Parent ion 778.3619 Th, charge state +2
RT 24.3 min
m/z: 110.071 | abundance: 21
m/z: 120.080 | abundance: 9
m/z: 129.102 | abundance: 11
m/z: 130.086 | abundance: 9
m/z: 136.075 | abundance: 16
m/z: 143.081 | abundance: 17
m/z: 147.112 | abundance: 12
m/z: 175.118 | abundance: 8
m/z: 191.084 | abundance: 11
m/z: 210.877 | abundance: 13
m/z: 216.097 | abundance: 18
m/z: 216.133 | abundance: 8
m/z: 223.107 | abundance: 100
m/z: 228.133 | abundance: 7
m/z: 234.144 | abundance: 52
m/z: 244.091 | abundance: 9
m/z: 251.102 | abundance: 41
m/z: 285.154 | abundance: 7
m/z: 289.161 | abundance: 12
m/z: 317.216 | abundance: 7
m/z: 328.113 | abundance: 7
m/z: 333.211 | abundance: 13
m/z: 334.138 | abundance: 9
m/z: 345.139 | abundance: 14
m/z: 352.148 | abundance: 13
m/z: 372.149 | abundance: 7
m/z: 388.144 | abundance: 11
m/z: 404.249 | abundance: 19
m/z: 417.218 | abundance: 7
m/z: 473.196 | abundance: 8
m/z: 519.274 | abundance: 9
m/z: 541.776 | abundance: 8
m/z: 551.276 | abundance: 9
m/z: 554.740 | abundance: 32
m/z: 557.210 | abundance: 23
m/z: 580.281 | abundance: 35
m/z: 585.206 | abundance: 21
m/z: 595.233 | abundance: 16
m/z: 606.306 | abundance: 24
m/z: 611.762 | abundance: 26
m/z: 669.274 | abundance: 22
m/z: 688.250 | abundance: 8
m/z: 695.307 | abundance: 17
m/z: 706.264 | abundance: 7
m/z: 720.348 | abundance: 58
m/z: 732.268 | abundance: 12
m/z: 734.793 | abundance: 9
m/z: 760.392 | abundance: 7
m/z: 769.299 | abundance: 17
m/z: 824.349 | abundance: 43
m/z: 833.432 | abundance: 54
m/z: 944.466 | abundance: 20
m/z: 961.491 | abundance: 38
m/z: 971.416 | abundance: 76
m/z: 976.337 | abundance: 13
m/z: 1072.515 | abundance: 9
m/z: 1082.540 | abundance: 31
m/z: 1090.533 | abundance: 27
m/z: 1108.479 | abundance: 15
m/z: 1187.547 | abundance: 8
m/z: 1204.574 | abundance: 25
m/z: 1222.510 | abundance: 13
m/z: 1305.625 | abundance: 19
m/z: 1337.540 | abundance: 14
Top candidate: SYTNEQLNSDAVSK [confident, 99%]
Modified residues: none | Chemical formula: C64H102N18O27 | Share of listed intensity explained: 55% | Bond coverage: 12 of 13 | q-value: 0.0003 | From protein: peptidylprolyl isomerase (LOC116303842, A0A6P8ISL5) | Residues: 9-22
Ions assigned:
m/z 129.102: y1-H2O
m/z 130.086: y1-NH3
m/z 136.075: imm(Y)
m/z 147.112: y1
m/z 216.097: int. TN
m/z 216.133: y2-H2O
m/z 223.107: a2
m/z 228.133: int. LN
m/z 234.144: y2
m/z 244.091: int. NE
m/z 251.102: b2
m/z 333.211: y3
m/z 334.138: b3-H2O
m/z 345.139: int. TNE
m/z 352.148: b3
m/z 372.149: int. NEQ
m/z 388.144: int. NSDA
m/z 404.249: y4
m/z 417.218: y8 2+
m/z 473.196: int. TNEQ
m/z 519.274: y5
m/z 595.233: b5
m/z 606.306: y6
m/z 706.264: b6-NH3
m/z 720.348: y7
m/z 833.432: y8
m/z 944.466: y9-NH3
m/z 961.491: y9
m/z 1072.515: y10-H2O
m/z 1090.533: y10
m/z 1187.547: y11-NH3
m/z 1204.574: y11
m/z 1305.625: y12

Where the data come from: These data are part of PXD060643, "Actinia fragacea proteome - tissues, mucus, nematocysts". The material is from Actinia fragacea. Enzyme used for proteolysis: trypsin. The fragmentation method was HCD, and the measurements were made on Q Exactive HF.